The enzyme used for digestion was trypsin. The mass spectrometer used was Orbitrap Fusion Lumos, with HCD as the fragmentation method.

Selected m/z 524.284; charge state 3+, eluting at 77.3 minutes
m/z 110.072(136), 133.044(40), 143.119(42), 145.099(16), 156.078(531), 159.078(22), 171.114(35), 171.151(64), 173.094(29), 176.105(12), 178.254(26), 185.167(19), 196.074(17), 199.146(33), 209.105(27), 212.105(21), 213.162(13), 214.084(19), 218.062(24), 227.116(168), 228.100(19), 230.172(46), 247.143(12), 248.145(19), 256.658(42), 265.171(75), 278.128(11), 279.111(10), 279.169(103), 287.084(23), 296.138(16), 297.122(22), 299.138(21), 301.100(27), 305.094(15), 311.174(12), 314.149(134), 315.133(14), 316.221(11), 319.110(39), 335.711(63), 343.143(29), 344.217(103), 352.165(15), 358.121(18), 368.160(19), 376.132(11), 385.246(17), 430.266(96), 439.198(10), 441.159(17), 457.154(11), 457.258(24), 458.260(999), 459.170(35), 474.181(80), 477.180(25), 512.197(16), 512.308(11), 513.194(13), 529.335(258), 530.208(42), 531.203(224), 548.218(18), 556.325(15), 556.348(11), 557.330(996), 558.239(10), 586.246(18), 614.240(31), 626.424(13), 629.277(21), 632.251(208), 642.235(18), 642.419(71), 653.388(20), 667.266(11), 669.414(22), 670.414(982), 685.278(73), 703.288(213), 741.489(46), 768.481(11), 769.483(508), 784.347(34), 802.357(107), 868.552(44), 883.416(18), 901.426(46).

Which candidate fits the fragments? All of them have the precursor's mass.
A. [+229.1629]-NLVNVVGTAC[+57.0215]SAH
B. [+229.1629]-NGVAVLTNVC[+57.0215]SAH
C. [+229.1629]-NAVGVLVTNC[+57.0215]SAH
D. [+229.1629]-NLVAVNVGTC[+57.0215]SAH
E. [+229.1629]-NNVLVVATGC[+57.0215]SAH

E fits best. Matched b and y ions: 11 for A, 7 for B, 7 for C, 6 for D and 15 for E.

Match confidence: 99%
Peak identities:
mz,ion
110.072,imm(H)
133.044,imm(C(cam))
143.119,VA-CO internal
145.099,AT-CO internal
156.078,y1
159.078,TG internal
171.114,VA internal
171.151,VV-CO internal
173.094,AT internal
185.167,VL-CO internal
199.146,VV internal
209.105,y2-H2O
213.162,VL internal
218.062,GC[+57.0215] internal
227.116,y2
230.172,cleaved tag
287.084,GC[+57.0215]S-H2O internal
296.138,y3-H2O
301.100,TGC[+57.0215]-H2O internal
305.094,GC[+57.0215]S internal
314.149,y3
316.221,a1
319.110,TGC[+57.0215] internal
343.143,y7-H2O²⁺
344.217,b1
376.132,GC[+57.0215]SA internal
430.266,a2
458.260,b2
474.181,y4
513.194,y5-H2O
529.335,a3
531.203,y5
557.330,b3
614.240,y6-H2O
632.251,y6
642.419,a4
653.388,b4-NH3
670.414,b4
685.278,y7-H2O
703.288,y7
741.489,a5
769.483,b5
784.347,y8-H2O
802.357,y8
868.552,b6
883.416,y9-H2O
901.426,y9